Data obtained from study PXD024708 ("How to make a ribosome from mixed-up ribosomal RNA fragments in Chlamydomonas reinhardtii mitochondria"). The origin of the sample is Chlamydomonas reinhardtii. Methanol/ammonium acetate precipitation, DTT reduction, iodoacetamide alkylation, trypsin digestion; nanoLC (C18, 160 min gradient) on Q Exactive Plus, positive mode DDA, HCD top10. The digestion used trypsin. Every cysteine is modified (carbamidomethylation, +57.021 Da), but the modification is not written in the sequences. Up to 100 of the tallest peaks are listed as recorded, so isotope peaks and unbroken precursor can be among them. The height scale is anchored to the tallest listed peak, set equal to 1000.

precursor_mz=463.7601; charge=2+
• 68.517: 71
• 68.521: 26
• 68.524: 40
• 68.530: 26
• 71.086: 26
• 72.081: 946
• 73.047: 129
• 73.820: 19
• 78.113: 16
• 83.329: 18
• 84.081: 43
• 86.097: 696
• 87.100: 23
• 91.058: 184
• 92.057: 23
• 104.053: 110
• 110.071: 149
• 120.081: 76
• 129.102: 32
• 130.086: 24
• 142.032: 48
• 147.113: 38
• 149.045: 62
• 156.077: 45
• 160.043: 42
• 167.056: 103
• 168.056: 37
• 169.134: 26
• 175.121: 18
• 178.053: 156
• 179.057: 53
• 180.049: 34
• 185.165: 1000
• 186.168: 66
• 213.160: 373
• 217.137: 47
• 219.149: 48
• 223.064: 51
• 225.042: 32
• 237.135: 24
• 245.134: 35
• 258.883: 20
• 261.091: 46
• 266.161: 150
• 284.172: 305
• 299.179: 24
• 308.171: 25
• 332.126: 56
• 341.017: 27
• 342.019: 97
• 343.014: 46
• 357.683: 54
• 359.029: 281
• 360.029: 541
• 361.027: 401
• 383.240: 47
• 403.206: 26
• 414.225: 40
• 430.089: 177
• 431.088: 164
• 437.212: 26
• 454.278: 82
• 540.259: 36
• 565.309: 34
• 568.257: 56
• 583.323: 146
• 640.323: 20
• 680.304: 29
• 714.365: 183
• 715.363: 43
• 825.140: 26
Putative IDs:
1. VLMEAVHK (prob. 99%)
Formula: C41H71N11O11S
Bond coverage: 7 of 7
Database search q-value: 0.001
Protein match: Ribosomal protein L19 (CHLRE_02g075700v5, A8IA18)
Position in protein: 137-144
Organism: Chlamydomonas reinhardtii
Neutral mass: 925.506 Da
Explained peaks:
185.165 → a(2)
72.081 → imm. V
86.097 → imm. L/I
213.160 → b(2)
284.172 → y(2)
714.365 → y(6)
266.161 → y(2)-H2O
110.071 → imm. H
583.323 → y(5)
104.053 → imm. M
454.278 → y(4)
186.168 → a(2) isotope
332.126 → internal-MEA
357.683 → y(6)++
383.240 → y(3)
217.137 → internal-LM-CO
261.091 → internal-ME
715.363 → y(6) isotope
84.081 → imm. K-NH3
414.225 → y(7)++
147.113 → y(1)
245.134 → internal-LM
565.309 → y(5)-H2O
129.102 → y(1)-H2O
437.212 → internal-EAVH
308.171 → internal-AVH
237.135 → internal-VH
130.086 → y(1)-NH3
87.100 → imm. L/I isotope